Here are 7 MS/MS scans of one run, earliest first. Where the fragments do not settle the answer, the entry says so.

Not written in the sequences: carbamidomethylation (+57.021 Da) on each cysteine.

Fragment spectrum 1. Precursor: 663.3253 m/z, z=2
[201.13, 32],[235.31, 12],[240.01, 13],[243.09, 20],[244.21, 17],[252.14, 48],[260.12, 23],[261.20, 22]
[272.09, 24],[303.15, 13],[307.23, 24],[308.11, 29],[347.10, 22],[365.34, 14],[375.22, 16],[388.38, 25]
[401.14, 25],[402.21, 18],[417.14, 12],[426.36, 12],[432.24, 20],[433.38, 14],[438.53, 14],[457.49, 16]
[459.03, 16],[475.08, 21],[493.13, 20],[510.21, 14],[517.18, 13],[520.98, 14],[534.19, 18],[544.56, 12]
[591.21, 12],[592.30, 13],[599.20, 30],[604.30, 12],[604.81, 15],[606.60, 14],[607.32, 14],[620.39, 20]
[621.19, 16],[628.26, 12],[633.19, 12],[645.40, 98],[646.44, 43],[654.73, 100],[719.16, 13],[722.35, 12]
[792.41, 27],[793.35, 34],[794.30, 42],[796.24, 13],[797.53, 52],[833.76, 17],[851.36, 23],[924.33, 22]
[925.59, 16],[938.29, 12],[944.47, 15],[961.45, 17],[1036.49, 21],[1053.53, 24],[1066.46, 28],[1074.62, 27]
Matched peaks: 260.12 is y2 +LK, 388.38 is y3 +Q, 604.30 is y5 +ES, 961.45 is y8 +QNN(deam), 1074.62 is y9 +L, 252.14 is b2 +HN, 365.34 is b3 +L, 493.13 is b4 +Q, 607.32 is b5 +N, 722.35 is b6 +N(deam), 851.36 is b7 +E, 938.29 is b8 +S, 1066.46 is b9 +Q, 944.47 is y8-NH3, 347.10 is b3-H2O, 475.08 is y4 or b4-H2O, 654.73 is prec-H2O++
Sequence: HNLQNN(deam)ESQLK
Confidence: 90%
Other contenders: HNLQN(deam)NESQLK 10%
The doubt is over which residue is modified.
Precursor mass error: -0.8 ppm; Neutral mass: 1324.636 Da

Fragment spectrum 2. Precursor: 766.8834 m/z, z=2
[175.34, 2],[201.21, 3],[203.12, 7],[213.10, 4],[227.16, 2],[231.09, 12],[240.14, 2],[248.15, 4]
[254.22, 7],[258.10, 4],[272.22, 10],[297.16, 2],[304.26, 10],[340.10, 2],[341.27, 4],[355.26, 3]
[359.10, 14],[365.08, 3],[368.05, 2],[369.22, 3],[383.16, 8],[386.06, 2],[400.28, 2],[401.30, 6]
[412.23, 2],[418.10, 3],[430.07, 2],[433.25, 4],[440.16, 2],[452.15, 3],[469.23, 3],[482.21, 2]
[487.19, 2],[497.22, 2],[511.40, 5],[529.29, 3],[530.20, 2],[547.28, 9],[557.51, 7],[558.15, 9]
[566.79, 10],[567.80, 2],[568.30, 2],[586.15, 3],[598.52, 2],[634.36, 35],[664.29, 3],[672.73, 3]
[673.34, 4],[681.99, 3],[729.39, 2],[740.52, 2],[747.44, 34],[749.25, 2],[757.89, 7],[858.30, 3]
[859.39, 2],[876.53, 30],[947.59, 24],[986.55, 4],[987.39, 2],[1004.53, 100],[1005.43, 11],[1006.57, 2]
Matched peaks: 400.28 is y3 +PQR, 304.26 is b3 +SQ(deam)S, 547.28 is b5 +RS, 634.36 is b6 +S, 747.44 is b7 +L, 876.53 is b8 +E, 1004.53 is b9 +K, 511.40 is y4-H2O, 729.39 is b7-H2O, 1005.43 is b9 isotope
Sequence: SQ(deam)SRSSLEKEPQR
Confidence: 90%
Precursor mass error: -4.4 ppm; Neutral mass: 1531.752 Da

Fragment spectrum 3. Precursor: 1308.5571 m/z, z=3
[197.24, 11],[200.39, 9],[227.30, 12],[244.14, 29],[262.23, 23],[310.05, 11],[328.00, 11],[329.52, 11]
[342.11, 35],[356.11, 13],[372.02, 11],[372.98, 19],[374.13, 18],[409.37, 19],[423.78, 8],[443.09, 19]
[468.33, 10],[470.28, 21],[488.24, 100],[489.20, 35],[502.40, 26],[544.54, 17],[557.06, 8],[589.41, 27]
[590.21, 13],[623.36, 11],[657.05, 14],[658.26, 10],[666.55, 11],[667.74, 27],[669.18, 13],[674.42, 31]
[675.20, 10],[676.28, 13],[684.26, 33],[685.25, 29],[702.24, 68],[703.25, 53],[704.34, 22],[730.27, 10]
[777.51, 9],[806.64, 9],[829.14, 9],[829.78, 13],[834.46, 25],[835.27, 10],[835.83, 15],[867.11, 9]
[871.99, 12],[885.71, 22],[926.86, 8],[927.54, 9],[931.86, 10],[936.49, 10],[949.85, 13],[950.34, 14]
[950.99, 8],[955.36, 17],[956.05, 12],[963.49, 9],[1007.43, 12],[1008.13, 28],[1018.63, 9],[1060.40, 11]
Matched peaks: 262.23 is y2 +DK, 488.24 is y4 +PE, 676.28 is y6 +ST, 777.51 is y7 +T, 834.46 is y8 +G, 963.49 is y9 +E, 502.40 is b4, 702.24 is b6 +SI, 829.14 is b14++, 885.71 is b15++ +L, 1007.43 is b17++ +ED, 470.28 is y4-H2O, 684.26 is b6-H2O, 674.42 is a6, 244.14 is b2 or y2-H2O, 589.41 is y5 or b5, 955.36 is y18++ or y26+++, 489.20 is y4 isotope, 835.27 is y8 isotope
Sequence: KDEESIPMETEETHLEDTAESQQN(deam)GEEGTSTPEDK at M+2
Confidence: 75%
Other contenders: KDEESIPMETEETHLEDTAESQ(deam)QNGEEGTSTPEDK at M+2 5%
Neutral mass: 3922.649 Da (M+2 peak)

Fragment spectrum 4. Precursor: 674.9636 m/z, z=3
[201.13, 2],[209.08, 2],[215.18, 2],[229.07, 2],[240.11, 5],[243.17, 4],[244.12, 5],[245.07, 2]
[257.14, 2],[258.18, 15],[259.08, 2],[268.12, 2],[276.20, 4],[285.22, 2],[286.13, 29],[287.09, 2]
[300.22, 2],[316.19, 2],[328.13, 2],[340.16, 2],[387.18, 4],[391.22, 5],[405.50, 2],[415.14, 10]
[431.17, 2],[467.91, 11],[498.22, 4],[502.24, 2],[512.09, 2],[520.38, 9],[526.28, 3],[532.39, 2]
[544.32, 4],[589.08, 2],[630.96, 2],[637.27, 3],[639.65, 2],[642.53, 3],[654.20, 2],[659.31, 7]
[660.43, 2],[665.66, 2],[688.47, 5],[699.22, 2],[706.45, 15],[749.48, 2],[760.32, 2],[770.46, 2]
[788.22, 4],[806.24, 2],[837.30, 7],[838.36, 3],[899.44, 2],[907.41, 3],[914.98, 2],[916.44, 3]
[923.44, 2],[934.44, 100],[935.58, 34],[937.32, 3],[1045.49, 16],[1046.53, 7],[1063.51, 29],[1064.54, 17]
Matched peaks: no assignments
Sequence: no peptide assigned
Neutral mass: 2021.869 Da

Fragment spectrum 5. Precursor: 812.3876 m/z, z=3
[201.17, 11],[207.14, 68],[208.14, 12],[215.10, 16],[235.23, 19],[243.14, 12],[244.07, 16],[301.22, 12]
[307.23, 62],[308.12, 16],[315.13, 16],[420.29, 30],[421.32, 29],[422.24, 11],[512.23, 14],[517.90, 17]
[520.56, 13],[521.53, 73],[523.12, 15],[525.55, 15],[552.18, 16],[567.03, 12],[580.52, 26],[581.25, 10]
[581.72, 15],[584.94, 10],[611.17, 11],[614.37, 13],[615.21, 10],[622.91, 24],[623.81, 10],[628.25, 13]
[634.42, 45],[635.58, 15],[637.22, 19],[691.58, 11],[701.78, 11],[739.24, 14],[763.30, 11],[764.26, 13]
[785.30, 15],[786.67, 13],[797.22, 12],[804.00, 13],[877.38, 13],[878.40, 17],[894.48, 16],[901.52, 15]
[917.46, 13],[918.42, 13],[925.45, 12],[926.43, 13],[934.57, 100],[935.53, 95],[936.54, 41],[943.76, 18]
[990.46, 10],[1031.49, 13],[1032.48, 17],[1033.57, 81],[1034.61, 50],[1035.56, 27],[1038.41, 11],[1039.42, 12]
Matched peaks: 307.23 is y2 +CK, 420.29 is y3 +L, 521.53 is y4 +T, 634.42 is y5 +L, 878.40 is y7 +N(deam)E, 935.53 is y8 +G, 1034.61 is y9 +V, 517.90 is y9++, 894.48 is y15++, 235.23 is b2 +AY, 1031.49 is b8, 580.52 is b9++ +Q, 637.22 is b10++ +L, 901.52 is b15++, 207.14 is a2, 635.58 is y5 isotope, 936.54 is y8 isotope, 1035.56 is y9 isotope
Sequence: AYWQVHMDQLEVGN(deam)ELTLCK
Confidence: 50%
Other contenders: AYWQVHMDQ(deam)LEVGNELTLCK 30%; AYWQVHMDQLEVGNELTLCK at M+1 15%
Neutral mass: 2434.141 Da

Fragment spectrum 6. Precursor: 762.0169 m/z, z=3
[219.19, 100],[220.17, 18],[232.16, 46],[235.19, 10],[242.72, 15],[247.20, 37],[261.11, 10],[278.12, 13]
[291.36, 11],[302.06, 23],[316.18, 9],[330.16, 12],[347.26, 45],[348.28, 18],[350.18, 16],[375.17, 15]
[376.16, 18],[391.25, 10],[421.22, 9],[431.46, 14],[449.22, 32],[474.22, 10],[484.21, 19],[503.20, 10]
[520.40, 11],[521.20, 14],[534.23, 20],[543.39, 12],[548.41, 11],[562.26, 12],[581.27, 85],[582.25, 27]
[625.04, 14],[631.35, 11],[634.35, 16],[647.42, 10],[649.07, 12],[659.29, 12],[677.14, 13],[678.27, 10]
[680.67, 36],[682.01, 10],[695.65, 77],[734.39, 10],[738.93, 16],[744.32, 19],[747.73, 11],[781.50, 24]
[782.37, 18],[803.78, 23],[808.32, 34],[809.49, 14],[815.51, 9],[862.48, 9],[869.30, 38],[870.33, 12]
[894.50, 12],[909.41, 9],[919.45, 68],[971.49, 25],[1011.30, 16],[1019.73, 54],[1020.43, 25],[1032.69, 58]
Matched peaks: 232.16 is y2 +GR, 347.26 is y3 +N(deam), 484.21 is y4 +H, 242.72 is y4++, 581.27 is y5 +P, 291.36 is y5++, 971.49 is y8 +YIN, 543.39 is y9++ +N, 625.04 is y10++ +Y, 869.30 is y14++, 1019.73 is y17++ +SDV, 247.20 is b2 +VF, 449.22 is b4 +SD, 548.41 is b5 +V, 330.16 is y3-NH3, 316.18 is b3-H2O, 219.19 is a2, 421.22 is a4, 738.93 is y12++ or b12++, 808.32 is b7 or y7, 582.25 is y5 isotope
Sequence: VFSDVMEDLYNYINPHN(deam)GR
Confidence: 98%
Precursor mass error: +1.0 ppm; Neutral mass: 2283.029 Da

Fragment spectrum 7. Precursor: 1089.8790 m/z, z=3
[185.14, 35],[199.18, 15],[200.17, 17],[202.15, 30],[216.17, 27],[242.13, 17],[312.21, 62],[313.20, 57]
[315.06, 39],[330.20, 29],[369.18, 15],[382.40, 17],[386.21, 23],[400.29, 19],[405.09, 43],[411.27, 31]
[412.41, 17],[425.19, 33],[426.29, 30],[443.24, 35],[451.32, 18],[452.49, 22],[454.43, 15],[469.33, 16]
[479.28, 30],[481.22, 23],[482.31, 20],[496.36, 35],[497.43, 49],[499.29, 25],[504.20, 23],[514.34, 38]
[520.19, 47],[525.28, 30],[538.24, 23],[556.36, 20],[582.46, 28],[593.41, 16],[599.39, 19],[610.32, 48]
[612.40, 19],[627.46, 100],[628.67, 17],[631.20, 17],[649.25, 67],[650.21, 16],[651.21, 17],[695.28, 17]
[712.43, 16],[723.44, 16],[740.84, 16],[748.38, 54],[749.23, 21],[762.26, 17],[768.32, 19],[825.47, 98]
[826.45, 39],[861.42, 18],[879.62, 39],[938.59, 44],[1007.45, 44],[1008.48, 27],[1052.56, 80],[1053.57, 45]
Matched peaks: 312.21 is y2 +HR, 411.27 is y3 +V, 525.28 is y4 +N, 768.32 is y6 +NE, 825.47 is y7 +G, 938.59 is y8 +L, 1052.56 is y9 +N, 185.14 is b2 +AL, 400.29 is b4 +QS, 514.34 is b5 +N, 627.46 is b6 +I, 610.32 is b6-NH3, 723.44 is b7-NH3, 599.39 is a6, 712.43 is a7, 826.45 is y7 isotope, 1053.57 is y9 isotope
Sequence: ALQSNILPFCDEVMQLLLENLGNENVHR at M+1
Confidence: 40%
Other contenders: ALQSNILPFCDEVMQLLLEN(deam)LGNENVHR 30%
Deamidation and a 13C precursor both add about 1 Da.
Neutral mass: 3266.615 Da (M+1 peak)

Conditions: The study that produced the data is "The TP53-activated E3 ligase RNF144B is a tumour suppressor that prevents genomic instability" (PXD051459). Species sampled: Mus musculus. Sample conditions: material: oncogene-expressing (E1A, HRas G12V) mouse embryonic fibroblasts; genotype: Rnf144b knockdown (shRNA); medium: DMEM with 10% FBS. Digestion enzyme: trypsin. The spectra come from Orbitrap Eclipse, and fragmentation was by HCD. The fragment scans are low resolution (about ±0.5 m/z).